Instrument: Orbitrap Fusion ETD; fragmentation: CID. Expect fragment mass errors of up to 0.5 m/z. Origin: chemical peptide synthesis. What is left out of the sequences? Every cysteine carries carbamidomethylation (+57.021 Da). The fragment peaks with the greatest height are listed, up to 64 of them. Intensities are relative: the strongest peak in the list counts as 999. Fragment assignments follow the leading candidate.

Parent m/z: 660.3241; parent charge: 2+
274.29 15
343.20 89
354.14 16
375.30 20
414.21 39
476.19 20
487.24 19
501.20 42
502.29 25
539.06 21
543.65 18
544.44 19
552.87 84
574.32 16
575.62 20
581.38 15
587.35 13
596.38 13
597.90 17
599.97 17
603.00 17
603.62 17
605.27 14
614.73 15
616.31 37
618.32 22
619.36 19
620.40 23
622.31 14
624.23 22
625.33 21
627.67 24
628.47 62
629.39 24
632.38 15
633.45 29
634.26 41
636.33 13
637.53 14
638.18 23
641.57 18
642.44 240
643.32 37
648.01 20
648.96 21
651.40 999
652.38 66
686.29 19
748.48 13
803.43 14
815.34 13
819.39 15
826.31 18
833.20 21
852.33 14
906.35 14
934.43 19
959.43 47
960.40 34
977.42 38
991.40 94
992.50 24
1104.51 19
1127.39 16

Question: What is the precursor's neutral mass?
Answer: Take the m/z, subtract 1.00728, multiply what remains by 2, and you get 1318.634 Da.

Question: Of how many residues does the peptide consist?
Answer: It contains 13 residues.

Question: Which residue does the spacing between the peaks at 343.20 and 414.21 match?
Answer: The spacing of 71.01 matches alanine (A), whose residue mass is 71.04.

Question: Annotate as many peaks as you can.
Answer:
343.20: y(3)+
414.21: y(4)+
501.20: y(5)+
991.40: y(10)+
552.87: y(11)++
634.26: b(6)+
977.42: b(10)+
616.31: b(6)-H2O+
959.43: b(10)-H2O+
651.40: parent-H2O++
992.50: y(10)+ isotope

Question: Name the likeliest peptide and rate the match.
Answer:
- NTLGTM(+15.99)GQSAPAR (prob. 99%)

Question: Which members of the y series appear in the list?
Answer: y3, y4, y5, y10 and y11.

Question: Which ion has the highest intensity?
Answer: You are looking at parent-H2O++ at m/z 651.40, which corresponds to the whole peptide after loss of water.

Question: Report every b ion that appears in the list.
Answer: b6 and b10.

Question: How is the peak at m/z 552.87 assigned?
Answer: It is y(11)++ at m/z 552.87: the last 11 residues (LGTMGQSAPAR), charge 2+.